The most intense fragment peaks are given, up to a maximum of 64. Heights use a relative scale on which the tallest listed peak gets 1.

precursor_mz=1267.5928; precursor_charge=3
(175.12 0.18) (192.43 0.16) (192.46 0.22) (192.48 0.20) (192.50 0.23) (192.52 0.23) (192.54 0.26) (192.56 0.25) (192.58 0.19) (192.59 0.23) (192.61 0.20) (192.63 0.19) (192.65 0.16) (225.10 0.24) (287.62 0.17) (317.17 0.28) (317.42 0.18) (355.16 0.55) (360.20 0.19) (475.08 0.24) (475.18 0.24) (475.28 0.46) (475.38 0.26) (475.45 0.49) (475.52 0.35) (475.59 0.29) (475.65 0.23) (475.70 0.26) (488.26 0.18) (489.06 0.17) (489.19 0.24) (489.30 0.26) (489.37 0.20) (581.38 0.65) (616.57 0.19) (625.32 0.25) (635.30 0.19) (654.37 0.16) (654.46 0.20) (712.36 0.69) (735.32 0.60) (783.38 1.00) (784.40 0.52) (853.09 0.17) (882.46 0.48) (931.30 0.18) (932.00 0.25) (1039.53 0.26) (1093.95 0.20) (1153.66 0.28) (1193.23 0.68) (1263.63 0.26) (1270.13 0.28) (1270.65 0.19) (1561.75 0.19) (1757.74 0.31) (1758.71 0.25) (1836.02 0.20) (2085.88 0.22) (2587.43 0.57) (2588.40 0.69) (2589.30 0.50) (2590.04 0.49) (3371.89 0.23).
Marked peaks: y1 at 175.12 | y3 at 360.20 | y4 at 488.26 | y5 at 625.32 | y6 at 712.36 | y7 at 783.38 | y8 at 882.46 | y16 at 1757.74 | b2 at 225.10 | b12 at 1263.63
Top hit: HSPPGPSFLNQTPAGEVVEVGDSDDEQEVASHQANR
Estimated confidence: high
Chemical formula: C159H242N48O61 | Bonds covered: 10 of 35 | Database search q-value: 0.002 | Observed mass: 3799.757 Da

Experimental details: Sample: Homo sapiens. Sample conditions: strain: HEK293T; material: cells; treatment: mitomycin C; dose: 100 ng/ml; time: 24 h; extract: tandem affinity purification (streptavidin and S-protein beads). Peptides were generated by digestion with trypsin. The spectra come from Q Exactive, and fragmentation was by HCD.